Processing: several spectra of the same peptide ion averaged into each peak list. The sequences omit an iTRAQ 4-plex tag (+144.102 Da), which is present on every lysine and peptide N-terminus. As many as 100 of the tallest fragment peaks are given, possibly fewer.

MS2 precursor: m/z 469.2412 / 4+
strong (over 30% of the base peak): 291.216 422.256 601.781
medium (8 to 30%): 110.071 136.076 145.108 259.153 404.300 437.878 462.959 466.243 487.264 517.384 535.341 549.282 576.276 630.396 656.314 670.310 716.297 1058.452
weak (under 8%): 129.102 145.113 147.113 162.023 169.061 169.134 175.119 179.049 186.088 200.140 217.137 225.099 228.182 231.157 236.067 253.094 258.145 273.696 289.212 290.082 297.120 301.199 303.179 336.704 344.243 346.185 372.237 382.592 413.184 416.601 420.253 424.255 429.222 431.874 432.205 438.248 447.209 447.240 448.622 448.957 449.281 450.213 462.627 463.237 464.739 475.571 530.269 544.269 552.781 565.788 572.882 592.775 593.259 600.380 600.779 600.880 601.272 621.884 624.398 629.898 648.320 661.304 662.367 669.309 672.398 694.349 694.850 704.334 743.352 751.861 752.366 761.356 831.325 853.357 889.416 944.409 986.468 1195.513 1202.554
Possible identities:
1) NIDSNNREDHIMK [99%]
Calculated monoisotopic mass: 1872.9356 Da; Explained intensity: 51%; Cleavages seen: 8 of 12; Stretches of unproven order: S4-E8
Explained peaks:
- y1, 291.216
- y2, 422.256
- y3, 535.341
- y4, 672.398
- y4(2+), 336.704
- y10(2+), 694.349
- y10(3+), 463.237
- y11(2+), 751.861
- b1, 259.153
- b2, 372.237
- b3, 487.264
- b8(2+), 544.269
- b9, 1202.554
- b9(2+), 601.781
- b10(2+), 670.310
- b10(3+), 447.209
- y11-17(2+), 743.352
- b9-18(2+), 592.775
- b10-18(2+), 661.304
- a1, 231.157
- a2, 344.243
- prec-18(4+), 464.739
- internal DH-28, 225.099
- internal DH, 253.094
- imm(H), 110.071
- whole tag, 145.108
- y10(2+)+i, 694.850
- y11(2+)+i, 752.366

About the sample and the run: Sample organism: Plasmodium falciparum. Tandem mass spectra were obtained by HCD.